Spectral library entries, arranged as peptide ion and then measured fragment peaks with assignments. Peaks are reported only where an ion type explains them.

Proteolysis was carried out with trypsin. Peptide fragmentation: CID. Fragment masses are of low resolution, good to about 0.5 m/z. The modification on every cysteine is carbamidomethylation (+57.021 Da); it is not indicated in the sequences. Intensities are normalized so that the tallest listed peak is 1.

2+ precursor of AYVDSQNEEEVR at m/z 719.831
235.15 <0.18> [b2+]; 274.36 <0.12> [y2+]; 334.35 <0.10> [b3+]; 388.34 <0.13> [y6++]; 403.32 <0.19> [y3+]
449.27 <0.12> [b4+]; 495.83 <0.20> [y8++]; 532.32 <0.36> [y4+]; 544.36 <0.08> [y9-H2O++]; 593.95 <0.55> [y10-H2O++]
775.42 <0.61> [y6+]; 776.40 <0.16> [y6+ isotope]; 903.48 <0.30> [y7+]; 990.53 <0.55> [y8+]; 991.49 <0.18> [y8+ isotope]
1087.55 <0.10> [y9-H2O+]; 1105.57 <1.00> [y9+]; 1106.55 <0.37> [y9+ isotope]; 1204.59 <0.21> [y10+]; 1205.66 <0.10> [y10+ isotope]
1264.49 <0.19> [b11+]
Confidence in the match: confident, 99%

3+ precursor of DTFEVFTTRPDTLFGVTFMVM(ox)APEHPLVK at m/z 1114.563
456.29 <0.48> [y4+]; 819.51 <1.00> [y7+]; 820.51 <0.41> [y7+ isotope]; 836.93 <0.15> [y15++]; 864.46 <0.23> [b15++]
890.60 <0.54> [y8+]; 891.54 <0.31> [y8+ isotope]; 914.25 <0.33> [b16++]; 941.34 <0.13> [b8+]; 964.46 <0.16> [b17++]
1037.58 <0.59> [y9+]; 1038.58 <0.32> [y9+ isotope]; 1136.57 <0.41> [y10+]; 1137.71 <0.22> [y10+ isotope]; 1153.50 <0.12> [b20++]
1253.18 <0.28> [b22-H2O++]; 1267.69 <0.39> [y11+]; 1268.80 <0.27> [y11+ isotope]; 1414.73 <0.17> [y12+]; 1415.78 <0.14> [y12+ isotope]
1444.11 <0.58> [b25++]; 1515.73 <0.26> [y13+]; 1516.71 <0.26> [y13+ isotope]; 1523.75 <0.25> [b13+]; 1549.10 <0.14> [b27++]
1598.66 <0.46> [b28++]; 1670.91 <0.19> [b14+]; 1826.92 <0.20> [b16+]; 1827.96 <0.23> [b16+ isotope]
Confidence in the match: confident, 98%